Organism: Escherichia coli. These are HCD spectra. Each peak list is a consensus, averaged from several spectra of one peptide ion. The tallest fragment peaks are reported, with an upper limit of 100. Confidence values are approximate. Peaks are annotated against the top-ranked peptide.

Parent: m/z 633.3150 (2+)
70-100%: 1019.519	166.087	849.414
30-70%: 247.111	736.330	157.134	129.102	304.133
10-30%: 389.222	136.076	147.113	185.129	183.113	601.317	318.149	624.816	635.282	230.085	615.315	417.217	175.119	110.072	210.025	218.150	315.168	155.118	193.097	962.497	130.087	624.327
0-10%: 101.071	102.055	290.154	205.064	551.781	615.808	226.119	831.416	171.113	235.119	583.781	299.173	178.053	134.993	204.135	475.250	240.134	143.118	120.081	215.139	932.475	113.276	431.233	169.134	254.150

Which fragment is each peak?
  101.071 imm. Q
  102.055 imm. E
  129.102 y1-H2O
  130.087 y1-NH3
  143.118 int GI-CO
  147.113 y1
  171.113 int GI
  183.113 b2-CH4SO
  205.064 int M[+15.9949]G
  215.139 int LT
  218.150 y2
  240.134 b3-CH4SO
  247.111 b2
  304.133 b3
  318.149 int M[+15.9949]GI
  389.222 a4
  417.217 b4
  431.233 int M[+15.9949]GIL
  475.250 y4
  551.781 y10-CH4SO^2+
  583.781 y10^2+
  601.317 p-CH4SO^2+
  635.282 y5
  736.330 y6
  849.414 y7
  962.497 y8
  1019.519 y9

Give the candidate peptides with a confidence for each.
VM[+15.9949]GILTC[+57.0215]QEAK
Chance of being right: 99%

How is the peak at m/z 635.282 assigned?
m/z 635.282 is due to y5, that is, the last 5 residues (CQEAK), charge 1+.

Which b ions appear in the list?
b2, b3 and b4.

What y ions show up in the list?
y1, y2, y4, y5, y6, y7, y8, y9 and y10.